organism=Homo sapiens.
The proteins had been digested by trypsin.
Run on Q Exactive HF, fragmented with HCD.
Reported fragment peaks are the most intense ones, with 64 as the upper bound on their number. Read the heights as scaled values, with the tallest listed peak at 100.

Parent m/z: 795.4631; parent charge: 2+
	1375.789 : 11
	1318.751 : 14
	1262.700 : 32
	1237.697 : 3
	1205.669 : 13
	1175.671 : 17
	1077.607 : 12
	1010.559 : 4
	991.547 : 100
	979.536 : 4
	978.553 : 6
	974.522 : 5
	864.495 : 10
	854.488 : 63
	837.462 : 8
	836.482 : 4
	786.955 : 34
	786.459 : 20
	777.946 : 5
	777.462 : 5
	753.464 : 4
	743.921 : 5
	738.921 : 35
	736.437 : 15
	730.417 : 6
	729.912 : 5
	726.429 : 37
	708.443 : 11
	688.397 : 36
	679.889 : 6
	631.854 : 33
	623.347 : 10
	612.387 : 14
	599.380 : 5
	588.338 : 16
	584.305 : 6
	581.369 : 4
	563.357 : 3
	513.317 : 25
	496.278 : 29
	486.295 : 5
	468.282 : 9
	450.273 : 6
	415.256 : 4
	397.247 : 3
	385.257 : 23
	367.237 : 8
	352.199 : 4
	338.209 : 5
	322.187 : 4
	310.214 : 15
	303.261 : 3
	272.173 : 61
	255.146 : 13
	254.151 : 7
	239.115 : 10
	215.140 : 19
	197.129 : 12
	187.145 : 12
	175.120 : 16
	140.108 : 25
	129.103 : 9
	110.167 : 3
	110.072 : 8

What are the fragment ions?
991.547 y8, 854.488 y7, 272.173 y2, 726.429 y6, 688.397 y11^2, 738.921 y12^2, 786.955 parent-NH3^2, 631.854 y10^2, 1262.700 y10, 496.278 y8^2, 513.317 y4, 385.257 y3, 786.459 parent-H2O^2, 215.140 b2, 1175.671 y9, 175.120 y1, 588.338 y9^2, 310.214 b3-H2O, 736.437 b6, 1318.751 b11, 612.387 y5, 1205.669 b10, 255.146 y2-NH3, 1077.607 b9, 197.129 b2-H2O, 187.145 a2, 708.443 a6, 1375.789 y11, 864.495 b7, 623.347 y10-NH3^2, 837.462 y7-NH3, 110.072 immonium H, 730.417 y12-H2O^2 isotope, 679.889 y11-NH3^2, 974.522 y8-NH3, 486.295 TLSK[Propionyl] internal, 729.912 y12-H2O^2, 599.380 b5, 581.369 b5-H2O, 415.256 b4, 322.187 K[Propionyl]H internal, 397.247 b4-H2O

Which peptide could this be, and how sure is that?
ITLSK[Propionyl]HQNVQLPR
Certainty: 0.90

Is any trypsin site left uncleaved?
Zero missed sites.